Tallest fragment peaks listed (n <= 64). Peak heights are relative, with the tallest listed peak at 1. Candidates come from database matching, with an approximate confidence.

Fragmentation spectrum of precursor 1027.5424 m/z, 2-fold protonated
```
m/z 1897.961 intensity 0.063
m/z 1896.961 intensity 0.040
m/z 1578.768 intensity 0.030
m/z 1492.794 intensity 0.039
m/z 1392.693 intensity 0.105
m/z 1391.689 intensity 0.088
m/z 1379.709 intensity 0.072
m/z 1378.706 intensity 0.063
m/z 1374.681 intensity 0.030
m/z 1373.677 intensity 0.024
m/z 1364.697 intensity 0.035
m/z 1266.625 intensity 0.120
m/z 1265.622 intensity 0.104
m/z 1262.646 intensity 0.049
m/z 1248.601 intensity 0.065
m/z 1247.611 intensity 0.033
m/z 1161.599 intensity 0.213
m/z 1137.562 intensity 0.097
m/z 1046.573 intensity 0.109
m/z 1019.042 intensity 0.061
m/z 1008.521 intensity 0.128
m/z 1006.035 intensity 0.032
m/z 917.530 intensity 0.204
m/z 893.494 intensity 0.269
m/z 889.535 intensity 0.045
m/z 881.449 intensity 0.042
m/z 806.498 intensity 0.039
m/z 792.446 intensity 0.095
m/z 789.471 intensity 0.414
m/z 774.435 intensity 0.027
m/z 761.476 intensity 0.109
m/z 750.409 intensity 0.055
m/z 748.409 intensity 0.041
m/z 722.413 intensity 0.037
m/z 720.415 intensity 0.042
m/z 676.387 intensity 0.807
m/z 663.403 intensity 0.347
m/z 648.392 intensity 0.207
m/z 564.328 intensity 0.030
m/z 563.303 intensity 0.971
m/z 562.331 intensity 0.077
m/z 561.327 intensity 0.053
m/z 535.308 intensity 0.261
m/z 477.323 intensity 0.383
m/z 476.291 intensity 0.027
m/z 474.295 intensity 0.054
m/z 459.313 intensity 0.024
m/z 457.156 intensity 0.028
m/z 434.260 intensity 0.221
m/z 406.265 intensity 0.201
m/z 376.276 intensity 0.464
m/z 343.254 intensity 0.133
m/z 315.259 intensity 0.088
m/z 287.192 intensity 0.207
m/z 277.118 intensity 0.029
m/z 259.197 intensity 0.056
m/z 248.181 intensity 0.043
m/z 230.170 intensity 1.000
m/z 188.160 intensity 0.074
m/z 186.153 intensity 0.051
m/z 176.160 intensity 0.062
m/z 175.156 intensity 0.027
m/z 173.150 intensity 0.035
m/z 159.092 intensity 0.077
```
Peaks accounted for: 376.276 -> y1 +K[+229.1629], 477.323 -> y2 +T, 663.403 -> y3 +W, 792.446 -> y4 +E, 893.494 -> y5 +T, 1008.521 -> y6 +D, 1137.562 -> y7 +E, 1265.622 -> y8 +Q, 1378.706 -> y9 +I, 287.192 -> b1 +[+229.1629]-G, 434.260 -> b2 +F, 563.303 -> b3 +E, 676.387 -> b4 +L, 789.471 -> b5 +I, 917.530 -> b6 +Q, 1046.573 -> b7 +E, 1161.599 -> b8 +D, 1262.646 -> b9 +T, 1391.689 -> b10 +E, 459.313 -> y2-H2O, 774.435 -> y4-H2O, 1247.611 -> y8-H2O, 1248.601 -> y8-NH3, 1373.677 -> b10-H2O, 259.197 -> a1, 406.265 -> a2, 535.308 -> a3, 648.392 -> a4, 761.476 -> a5, 889.535 -> a6, 1019.042 -> p-NH3(2+), 277.118 -> internal-FE, 159.092 -> immonium W, 230.170 -> tag ion, 1266.625 -> y8 13C, 1374.681 -> b10-H2O 13C, 1379.709 -> y9 13C, 1392.693 -> b10 13C
Best match: [+229.1629]-GFELIQEDTEWTK[+229.1629]
Probability: 0.99
Alternative assignments: none found
PTMs: a TMT 6/10/11-plex tag on the N-terminus and a TMT 6/10/11-plex tag on K13
Molecular formula: C88[13C]8H146N18[15N]2O29
Calculated mass: 2053.0774 Da
Error: -3.5 ppm
Bond coverage: 12 of 12
Residues whose order the peaks leave open: none

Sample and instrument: The sample analysed here came from Drosophila melanogaster. Experimental condition: run type: fraction series; strain: w1118; material: thorax (skeletal muscle), male; mixed conditions: age 1 week and 8 weeks; fraction: 15. enzyme=trypsin. How were the spectra acquired? On Orbitrap Fusion, using HCD.